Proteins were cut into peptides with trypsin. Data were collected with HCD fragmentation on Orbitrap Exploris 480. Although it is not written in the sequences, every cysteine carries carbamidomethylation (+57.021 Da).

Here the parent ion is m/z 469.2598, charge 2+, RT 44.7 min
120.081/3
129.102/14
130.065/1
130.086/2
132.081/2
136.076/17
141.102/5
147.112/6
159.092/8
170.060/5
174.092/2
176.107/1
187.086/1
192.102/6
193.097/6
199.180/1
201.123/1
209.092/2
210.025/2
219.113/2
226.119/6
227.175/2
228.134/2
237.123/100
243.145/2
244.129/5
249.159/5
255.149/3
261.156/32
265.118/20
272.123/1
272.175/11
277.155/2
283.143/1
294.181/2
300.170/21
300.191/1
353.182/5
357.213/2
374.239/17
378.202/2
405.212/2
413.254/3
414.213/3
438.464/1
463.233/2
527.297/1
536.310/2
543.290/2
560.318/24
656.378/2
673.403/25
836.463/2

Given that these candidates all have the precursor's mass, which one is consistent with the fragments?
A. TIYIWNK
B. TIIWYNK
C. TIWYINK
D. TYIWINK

Option: D; peptide: TYIWINK. A count of matched b and y ions gives 5 for A, 3 for B, 4 for C and 8 for D.

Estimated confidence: 99%
Peak labels: 147.11 is y1, 261.16 is y2, 374.24 is y3, 560.32 is y4, 673.40 is y5, 836.46 is y6, 265.12 is b2, 378.20 is b3, 129.10 is y1-H2O, 130.09 is y1-NH3, 243.15 is y2-H2O, 244.13 is y2-NH3, 357.21 is y3-NH3, 543.29 is y4-NH3, 656.38 is y5-NH3, 237.12 is a2, 228.13 is IN internal, 249.16 is YI-CO internal, 272.18 is IW-CO internal, 277.16 is YI internal, 300.17 is IW internal, 413.25 is IWI internal, 414.21 is WIN internal, 463.23 is YIW internal, 527.30 is IWIN internal, 136.08 is imm. Y, 159.09 is imm. W